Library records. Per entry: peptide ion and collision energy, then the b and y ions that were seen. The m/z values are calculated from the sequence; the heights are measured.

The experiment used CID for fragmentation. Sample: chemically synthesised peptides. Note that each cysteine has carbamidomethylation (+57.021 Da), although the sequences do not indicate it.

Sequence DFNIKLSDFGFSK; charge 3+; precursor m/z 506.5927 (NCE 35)
* 234.145[10] [y2]
* 263.103[110] [b2]
* 293.155[20] [y5++]
* 350.669[20] [y6++]
* 366.208[20] [b6++]
* 377.146[30] [b3]
* 381.213[20] [y3]
* 394.185[40] [y7++]
* 409.724[40] [b7++]
* 438.235[100] [y4]
* 450.727[60] [y8++]
* 467.237[40] [b8++]
* 490.230[60] [b4]
* 514.774[80] [y9++]
* 540.772[20] [b9++]
* 571.316[160] [y10++]
* 585.303[80] [y5]
* 618.325[40] [b5]
* 628.338[999] [y11++]
* 700.330[60] [y6]
* 701.872[30] [y12++]
* 731.409[40] [b6]
* 787.362[40] [y7]
* 900.446[20] [y8]
* 933.468[20] [b8]

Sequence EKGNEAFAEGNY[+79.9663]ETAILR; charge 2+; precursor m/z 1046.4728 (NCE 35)
* 401.287[80] [y3]
* 429.209[20] [b4]
* 472.324[60] [y4]
* 558.252[30] [b5]
* 573.372[130] [y5]
* 574.254[30] [b11++]
* 623.279[10] [y10++]
* 629.289[20] [b6]
* 658.798[20] [y11++]
* 695.769[20] [b12++]
* 702.414[80] [y6]
* 732.332[20] [y12++]
* 760.290[20] [b13++]
* 767.851[30] [y13++]
* 776.357[40] [b7]
* 832.372[40] [y14++]
* 846.333[30] [b15++]
* 847.394[70] [b8]
* 889.393[60] [y15++]
* 902.875[30] [b16++]
* 917.904[180] [y16++]
* 945.444[130] [y7]
* 959.417[120] [b17++]
* 976.437[170] [b9]
* 981.951[100] [y17++]
* 1033.458[20] [b10]
* 1059.487[70] [y8]
* 1116.509[999] [y9]
* 1147.501[60] [b11]
* 1245.551[190] [y10]
* 1316.588[699] [y11]
* 1390.531[10] [b12]
* 1463.657[390] [y12]
* 1519.574[30] [b13]
* 1534.694[320] [y13]
* 1663.736[40] [y14]
* 1691.658[20] [b15]
* 1804.743[30] [b16]
* 1834.801[40] [y16]
* 1917.827[30] [b17]

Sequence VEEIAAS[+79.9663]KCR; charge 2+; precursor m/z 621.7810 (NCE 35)
* 175.119[10] [y1]
* 229.118[599] [b2]
* 335.150[410] [y2]
* 351.144[20] [y5++]
* 358.161[909] [b3]
* 386.662[60] [y6++]
* 443.204[759] [y7++]
* 463.245[619] [y3]
* 471.245[490] [b4]
* 507.726[500] [y8++]
* 534.725[20] [b9++]
* 542.282[410] [b5]
* 613.319[979] [b6]
* 630.243[160] [y4]
* 701.280[410] [y5]
* 772.317[999] [y6]
* 780.318[20] [b7]
* 885.401[450] [y7]
* 908.412[30] [b8]
* 1014.444[130] [y8]
* 1068.443[130] [b9]
* 1143.486[20] [y9]

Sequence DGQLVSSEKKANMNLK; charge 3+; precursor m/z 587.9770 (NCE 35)
* 301.114[130] [b3]
* 374.240[20] [y3]
* 409.731[30] [y7++]
* 414.198[100] [b4]
* 472.738[20] [b9++]
* 473.779[150] [y8++]
* 505.280[20] [y4]
* 513.267[60] [b5]
* 536.785[20] [b10++]
* 538.300[50] [y9++]
* 572.304[50] [b11++]
* 581.816[140] [y10++]
* 600.299[10] [b6]
* 619.323[40] [y5]
* 625.332[699] [y11++]
* 674.866[549] [y12++]
* 687.331[20] [b7]
* 690.360[80] [y6]
* 694.846[40] [b13++]
* 731.408[999] [y13++]
* 751.867[30] [b14++]
* 795.438[140] [y14++]
* 808.409[80] [b15++]
* 816.373[30] [b8]
* 818.455[30] [y7]
* 823.948[20] [y15++]

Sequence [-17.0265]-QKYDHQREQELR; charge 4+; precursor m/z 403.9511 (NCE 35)
* 175.119[90] [y1]
* 240.134[90] [b2]
* 288.203[360] [y2]
* 313.819[390] [b7+++]
* 320.174[100] [y7+++]
* 328.145[180] [b5++]
* 356.833[40] [b8+++]
* 365.860[939] [y8+++]
* 392.175[200] [b6++]
* 399.520[30] [b9+++]
* 415.728[240] [y6++]
* 417.246[90] [y3]
* 442.534[110] [b10+++]
* 458.557[839] [y10+++]
* 470.225[10] [b7++]
* 479.757[999] [y7++]
* 518.225[140] [b4]
* 534.747[60] [b8++]
* 545.304[50] [y4]
* 548.286[130] [y8++]
* 598.776[30] [b9++]
* 605.800[60] [y9++]
* 655.283[50] [b5]
* 663.297[40] [b10++]
* 674.347[20] [y5]

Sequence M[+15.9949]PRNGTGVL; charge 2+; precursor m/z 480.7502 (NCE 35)
* 231.170[20] [y2]
* 365.669[130] [b7++]
* 389.239[10] [y4]
* 401.197[420] [b3]
* 407.233[270] [y8++]
* 415.203[999] [b8++]
* 515.240[20] [b4]
* 572.261[10] [b5]
* 673.309[60] [b6]
* 716.405[10] [y7]
* 730.330[200] [b7]
* 813.458[10] [y8]
* 829.398[160] [b8]

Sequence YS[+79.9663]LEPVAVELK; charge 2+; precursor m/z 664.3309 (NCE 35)
* 260.197[50] [y2]
* 329.710[20] [y6++]
* 331.069[40] [b2]
* 378.237[20] [y7++]
* 389.239[120] [y3]
* 442.758[30] [y8++]
* 488.308[130] [y4]
* 499.300[20] [y9++]
* 559.345[130] [y5]
* 573.196[340] [b4]
* 582.799[20] [y10++]
* 755.466[999] [y7]
* 769.317[40] [b6]
* 840.354[40] [b7]
* 884.509[210] [y8]
* 939.422[60] [b8]
* 997.593[90] [y9]
* 1068.465[40] [b9]
* 1181.549[20] [b10]

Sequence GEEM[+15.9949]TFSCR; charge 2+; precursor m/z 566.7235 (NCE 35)
* 175.119[60] [y1]
* 187.071[120] [b2]
* 316.114[80] [b3]
* 335.150[210] [y2]
* 335.652[20] [y5++]
* 409.170[30] [y6++]
* 422.182[999] [y3]
* 463.149[230] [b4]
* 473.691[629] [y7++]
* 538.213[50] [y8++]
* 670.298[460] [y5]
* 711.265[350] [b6]
* 798.297[60] [b7]
* 817.333[320] [y6]
* 946.376[200] [y7]
* 958.328[60] [b8]

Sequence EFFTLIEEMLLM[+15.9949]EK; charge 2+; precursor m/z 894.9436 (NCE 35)
* 276.155[40] [y2]
* 423.191[639] [y3]
* 424.187[120] [b3]
* 536.275[480] [y4]
* 632.830[80] [y10++]
* 638.318[120] [b5]
* 649.359[280] [y5]
* 751.403[999] [b6]
* 756.888[80] [y12++]
* 780.399[320] [y6]
* 830.422[160] [y13++]
* 880.445[160] [b7]
* 909.442[280] [y7]
* 1009.488[160] [b8]
* 1038.485[919] [y8]
* 1140.528[80] [b9]
* 1151.569[360] [y9]
* 1253.612[280] [b10]
* 1264.653[80] [y10]
* 1365.700[40] [y11]
* 1366.696[400] [b11]
* 1512.769[80] [y12]
* 1513.732[160] [b12]
* 1642.774[40] [b13]

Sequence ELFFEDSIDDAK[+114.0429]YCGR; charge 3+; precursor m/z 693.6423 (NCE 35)
* 232.140[20] [y2]
* 243.134[40] [b2]
* 278.121[20] [y4++]
* 390.202[40] [b3]
* 392.171[80] [y3]
* 399.190[120] [y5++]
* 434.708[80] [y6++]
* 492.222[80] [y7++]
* 537.271[20] [b4]
* 549.735[180] [y8++]
* 555.234[260] [y4]
* 606.277[120] [y9++]
* 649.793[120] [y10++]
* 666.313[40] [b5]
* 707.307[559] [y11++]
* 762.846[200] [b12++]
* 771.828[539] [y12++]
* 797.372[20] [y5]
* 845.362[999] [y13++]
* 868.409[20] [y6]
* 918.896[679] [y14++]
* 983.436[10] [y7]
* 1098.463[30] [y8]

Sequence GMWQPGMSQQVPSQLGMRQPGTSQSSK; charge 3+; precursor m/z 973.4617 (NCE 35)
* 375.149[20] [b3]
* 503.207[30] [b4]
* 632.309[10] [y12++]
* 688.851[10] [y13++]
* 788.322[10] [b7]
* 791.389[10] [y8]
* 844.923[200] [y16++]
* 875.354[10] [b8]
* 894.457[40] [y17++]
* 958.486[20] [y18++]
* 1022.516[30] [y19++]
* 1064.498[20] [b19++]
* 1066.032[90] [y20++]
* 1131.471[20] [b10]
* 1160.063[40] [y22++]
* 1208.589[999] [y23++]
* 1230.539[40] [b11]
* 1272.618[50] [y24++]